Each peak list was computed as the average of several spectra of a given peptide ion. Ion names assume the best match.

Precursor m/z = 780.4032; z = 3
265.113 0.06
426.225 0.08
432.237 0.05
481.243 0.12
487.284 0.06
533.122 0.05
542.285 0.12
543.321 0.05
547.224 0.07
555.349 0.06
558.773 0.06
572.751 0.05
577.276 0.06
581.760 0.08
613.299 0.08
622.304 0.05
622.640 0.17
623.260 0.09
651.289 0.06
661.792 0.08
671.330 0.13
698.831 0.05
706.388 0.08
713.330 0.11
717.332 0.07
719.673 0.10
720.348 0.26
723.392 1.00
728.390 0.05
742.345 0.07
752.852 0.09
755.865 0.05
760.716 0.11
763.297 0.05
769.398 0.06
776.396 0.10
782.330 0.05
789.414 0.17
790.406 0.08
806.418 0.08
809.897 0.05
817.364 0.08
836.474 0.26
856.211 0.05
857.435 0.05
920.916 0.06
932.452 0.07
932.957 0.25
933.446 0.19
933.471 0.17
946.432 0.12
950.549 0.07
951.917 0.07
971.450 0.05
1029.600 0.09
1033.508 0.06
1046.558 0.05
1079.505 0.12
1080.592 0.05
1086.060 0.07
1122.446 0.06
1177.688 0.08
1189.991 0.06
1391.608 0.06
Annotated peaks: [(723.392, "y7"), (836.474, "y8"), (790.406, "y14++"), (542.285, "b6"), (946.432, "b9"), (742.345, "b8-H2O")]
Peptide: AVVSNASMWDTLDLLPPDAVPK, strong
Elemental formula: C105H167N25O33S
Backbone bonds with an ion: 5 of 21
Order taken from the database: A1-A6, S7-M8, D10-L14, P16-K22

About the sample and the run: The analysed material came from Zea mays. Peptides were fragmented with CID.